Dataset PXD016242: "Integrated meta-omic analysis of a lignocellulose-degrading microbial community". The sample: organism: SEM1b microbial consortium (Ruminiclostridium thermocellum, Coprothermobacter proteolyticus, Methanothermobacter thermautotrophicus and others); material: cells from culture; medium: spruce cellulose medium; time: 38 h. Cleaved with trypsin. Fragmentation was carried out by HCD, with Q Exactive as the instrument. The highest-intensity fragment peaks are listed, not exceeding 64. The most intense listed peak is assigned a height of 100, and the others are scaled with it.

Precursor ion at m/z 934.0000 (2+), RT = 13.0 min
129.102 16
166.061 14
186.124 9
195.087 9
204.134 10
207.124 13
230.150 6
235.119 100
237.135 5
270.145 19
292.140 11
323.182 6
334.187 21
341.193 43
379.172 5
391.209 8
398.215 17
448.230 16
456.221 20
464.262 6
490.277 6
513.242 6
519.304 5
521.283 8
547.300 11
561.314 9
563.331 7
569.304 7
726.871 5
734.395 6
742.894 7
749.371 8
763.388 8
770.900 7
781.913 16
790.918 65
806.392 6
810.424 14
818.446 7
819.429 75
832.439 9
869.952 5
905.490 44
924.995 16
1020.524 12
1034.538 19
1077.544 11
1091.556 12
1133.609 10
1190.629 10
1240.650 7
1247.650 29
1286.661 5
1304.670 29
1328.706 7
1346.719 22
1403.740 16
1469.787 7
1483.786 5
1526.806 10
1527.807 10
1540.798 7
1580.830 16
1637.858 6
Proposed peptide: TKPHVNIGTIGH(cam)VDHGK
ID confidence: 0.55
Other contenders: TKPHVNIGTIGHVDH(cam)GK (0.10); TKPHVNIGTIGHVD(cam)HGK (0.10)
The doubt is over which residue is modified.
Neutral mass: 1865.985 Da
Fragment matches (best match): 204.13 [y2], 341.19 [y3], 456.22 [y4], 749.37 [y6], 806.39 [y7], 1020.52 [y9], 1077.54 [y10], 1190.63 [y11], 1304.67 [y12], 1403.74 [y13], 1540.80 [y14], 770.90 [y14 2+], 1637.86 [y15], 819.43 [y15 2+], 230.15 [b2], 464.26 [b4], 563.33 [b5], 1526.81 [b14], 832.44 [b15 2+], 129.10 [y1-H2O], 186.12 [y2-H2O], 323.18 [y3-H2O], 1286.66 [y12-H2O], 810.42 [y15-H2O 2+], 925.00 [prec-H2O 2+], 334.19 [int. PHV], 448.23 [int. PHVN], 561.31 [int. PHVNI], 1527.81 [b14 isotope]